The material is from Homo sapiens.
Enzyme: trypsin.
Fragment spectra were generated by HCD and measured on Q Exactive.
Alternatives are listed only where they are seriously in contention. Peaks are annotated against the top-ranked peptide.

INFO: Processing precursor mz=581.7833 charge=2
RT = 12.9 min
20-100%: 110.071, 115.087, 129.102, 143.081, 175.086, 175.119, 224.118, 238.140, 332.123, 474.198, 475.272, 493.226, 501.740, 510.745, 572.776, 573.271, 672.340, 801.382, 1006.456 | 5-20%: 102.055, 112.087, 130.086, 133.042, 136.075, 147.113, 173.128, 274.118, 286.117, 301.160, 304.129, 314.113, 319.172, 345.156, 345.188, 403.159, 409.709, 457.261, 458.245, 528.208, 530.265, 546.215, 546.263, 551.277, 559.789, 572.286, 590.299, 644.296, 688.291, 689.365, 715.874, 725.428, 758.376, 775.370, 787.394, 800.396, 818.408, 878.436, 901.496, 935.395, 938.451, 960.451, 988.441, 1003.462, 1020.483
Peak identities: {"imm. E": 102.055, "imm. R-NH3": 112.087, "a2": 115.087, "b2": 143.081, "y1": 175.119, "internal AW[Oxidation]": 274.118, "internal SGR": 301.160, "internal W[Oxidation]E-CO": 304.129, "internal W[Oxidation]E-H2O": 314.113, "internal W[Oxidation]E": 332.123, "b3": 345.156, "y6(2+)": 345.188, "internal AW[Oxidation]E": 403.159, "y7(2+)": 409.709, "y4-H2O": 457.261, "y4-NH3": 458.245, "b4": 474.198, "y4": 475.272, "y8-H2O(2+)": 501.740, "y8(2+)": 510.745, "internal W[Oxidation]EVD": 546.215, "y9(2+)": 546.263, "y5-H2O": 572.286, "parent-H2O(2+)": 572.776, "b5": 573.271, "y5": 590.299, "y6-NH3": 672.340, "b6": 688.291, "y6": 689.365, "y7-H2O": 800.396, "y7-NH3": 801.382, "y7": 818.408, "a9": 960.451, "b9": 988.441, "y8-NH3": 1003.462, "y8": 1020.483}
Match: AAW[Oxidation]EVDSGRR 90%
Elemental formula: C48H75N17O17
Calculated mass: 1161.5527 Da
Precursor mass error: -0.5 ppm
Matched intensity: 59%
Cleavages seen: 7 of 9
Protein: Medium-chain specific acyl-CoA dehydrogenase, mitochondrial (ACADM, P11310)
Residues: 340-349
Taxon: Homo sapiens
Precursor neutral mass: 1161.552 Da
Residues whose order the peaks leave open: S7-R9